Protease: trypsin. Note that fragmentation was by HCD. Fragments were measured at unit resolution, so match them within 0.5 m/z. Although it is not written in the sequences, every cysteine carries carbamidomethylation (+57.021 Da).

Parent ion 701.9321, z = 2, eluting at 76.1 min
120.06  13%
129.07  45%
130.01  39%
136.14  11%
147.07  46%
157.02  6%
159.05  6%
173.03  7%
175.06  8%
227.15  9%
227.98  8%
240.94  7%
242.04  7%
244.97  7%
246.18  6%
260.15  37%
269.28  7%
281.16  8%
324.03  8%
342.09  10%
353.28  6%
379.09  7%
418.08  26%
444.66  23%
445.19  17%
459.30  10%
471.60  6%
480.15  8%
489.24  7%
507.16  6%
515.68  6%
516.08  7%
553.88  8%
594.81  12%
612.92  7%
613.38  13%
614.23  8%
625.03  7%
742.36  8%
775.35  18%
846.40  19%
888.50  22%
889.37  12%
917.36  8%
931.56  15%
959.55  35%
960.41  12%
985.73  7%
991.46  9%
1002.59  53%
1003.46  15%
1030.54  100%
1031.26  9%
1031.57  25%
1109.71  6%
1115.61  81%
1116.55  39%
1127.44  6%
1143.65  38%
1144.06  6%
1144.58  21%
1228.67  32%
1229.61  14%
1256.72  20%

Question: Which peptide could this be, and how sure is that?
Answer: FNRPFLIAAILK (very strong, 99%)

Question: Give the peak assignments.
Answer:
m/z 129.07: y1-H2O
m/z 147.07: y1
m/z 244.97: b2-NH3
m/z 260.15: y2
m/z 418.08: b3
m/z 444.66: y8²⁺ or b7²⁺
m/z 775.35: b6
m/z 888.50: b7 or y8
m/z 931.56: a8
m/z 959.55: b8
m/z 960.41: b8 iso1
m/z 985.73: y9
m/z 1030.54: b9
m/z 1143.65: b10
m/z 1256.72: b11

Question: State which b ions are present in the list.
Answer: b3, b6, b8, b9, b10 and b11.

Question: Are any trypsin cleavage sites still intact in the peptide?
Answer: It has none.